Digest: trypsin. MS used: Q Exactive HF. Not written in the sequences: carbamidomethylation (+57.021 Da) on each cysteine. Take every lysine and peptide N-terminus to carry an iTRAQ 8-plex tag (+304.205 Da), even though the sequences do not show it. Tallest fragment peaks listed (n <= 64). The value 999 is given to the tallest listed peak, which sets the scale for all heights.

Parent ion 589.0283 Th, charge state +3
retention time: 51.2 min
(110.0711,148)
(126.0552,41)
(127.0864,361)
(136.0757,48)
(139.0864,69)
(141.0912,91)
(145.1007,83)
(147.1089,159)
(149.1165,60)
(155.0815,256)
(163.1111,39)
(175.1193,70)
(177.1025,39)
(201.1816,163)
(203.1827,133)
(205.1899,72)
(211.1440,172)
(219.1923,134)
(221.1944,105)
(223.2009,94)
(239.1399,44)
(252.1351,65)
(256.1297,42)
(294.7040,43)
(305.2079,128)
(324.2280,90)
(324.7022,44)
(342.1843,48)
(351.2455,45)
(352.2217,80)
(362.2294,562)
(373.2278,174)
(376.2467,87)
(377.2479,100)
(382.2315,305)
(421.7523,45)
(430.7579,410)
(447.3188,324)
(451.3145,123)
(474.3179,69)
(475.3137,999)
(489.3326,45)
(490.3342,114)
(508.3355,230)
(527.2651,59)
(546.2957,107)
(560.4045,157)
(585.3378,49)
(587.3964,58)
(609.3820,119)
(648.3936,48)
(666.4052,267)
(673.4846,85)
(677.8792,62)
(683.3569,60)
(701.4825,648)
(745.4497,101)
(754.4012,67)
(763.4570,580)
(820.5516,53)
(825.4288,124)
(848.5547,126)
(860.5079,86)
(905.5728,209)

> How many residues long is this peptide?
Residue count: 12.

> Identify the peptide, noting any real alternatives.
GILLFGPPGTGK
Match confidence: very strong, 99%

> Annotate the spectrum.
475.3137 = b2; 701.4825 = b4; 763.4570 = y5; 362.2294 = b1; 430.7579 = y6²⁺; 127.0864 = int(GP-CO); 447.3188 = a2; 382.2315 = y5²⁺; 666.4052 = y4; 155.0815 = int(GP); 508.3355 = y2; 905.5728 = b6; 373.2278 = y5-H2O²⁺; 560.4045 = a3; 305.2079 = whole tag; 848.5547 = b5; 451.3145 = y1; 609.3820 = y3; 745.4497 = y5-H2O; 860.5079 = y6; 673.4846 = a4; 820.5516 = a5; 648.3936 = y4-H2O; 421.7523 = y6-H2O²⁺; 324.7022 = y4-H2O²⁺; 256.1297 = int(PGT)

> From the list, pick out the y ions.
y1, y2, y3, y4, y5 and y6.

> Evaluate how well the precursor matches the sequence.
Theory gives m/z 589.0326; the error is then -7.3 ppm.